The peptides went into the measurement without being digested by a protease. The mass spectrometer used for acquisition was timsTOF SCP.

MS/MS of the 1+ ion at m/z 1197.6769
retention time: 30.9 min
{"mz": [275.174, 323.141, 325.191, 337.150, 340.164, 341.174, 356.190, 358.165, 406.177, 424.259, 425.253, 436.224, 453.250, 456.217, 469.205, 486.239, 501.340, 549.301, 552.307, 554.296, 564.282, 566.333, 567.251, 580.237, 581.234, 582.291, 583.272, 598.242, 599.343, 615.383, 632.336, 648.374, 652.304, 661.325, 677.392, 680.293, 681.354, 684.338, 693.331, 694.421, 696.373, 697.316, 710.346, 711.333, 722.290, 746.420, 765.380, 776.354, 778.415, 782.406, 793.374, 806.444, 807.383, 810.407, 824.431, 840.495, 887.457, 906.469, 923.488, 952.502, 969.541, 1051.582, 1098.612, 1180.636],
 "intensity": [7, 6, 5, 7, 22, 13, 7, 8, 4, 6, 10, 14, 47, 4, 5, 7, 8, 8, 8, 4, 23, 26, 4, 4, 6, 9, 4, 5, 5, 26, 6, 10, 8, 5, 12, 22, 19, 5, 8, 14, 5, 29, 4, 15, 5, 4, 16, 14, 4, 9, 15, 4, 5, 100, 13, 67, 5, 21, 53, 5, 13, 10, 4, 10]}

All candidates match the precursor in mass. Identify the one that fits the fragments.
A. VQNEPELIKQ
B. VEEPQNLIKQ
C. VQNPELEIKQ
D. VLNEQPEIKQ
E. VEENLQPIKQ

Chosen: B (VEEPQNLIKQ). Series b and y, matched ions: 7 for A, 11 for B, 6 for C, 6 for D and 8 for E.

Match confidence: 0.90
Peak annotations: 810.407 (b7); 840.495 (y7); 923.488 (b8); 453.250 (int. PQNL); 697.316 (b6); 566.333 (int. PQNLI); 615.383 (y5); 340.164 (int. PQN); 680.293 (b6-NH3); 906.469 (b8-NH3); 793.374 (b7-NH3); 694.421 (int. PQNLIK); 969.541 (y8); 1051.582 (b9); 1180.636 (p-NH3); 782.406 (a7); 501.340 (y4); 358.165 (b3); 275.174 (y2); 356.190 (int. QNL); 469.205 (int. EPQN); 952.502 (y8-NH3); 583.272 (b5)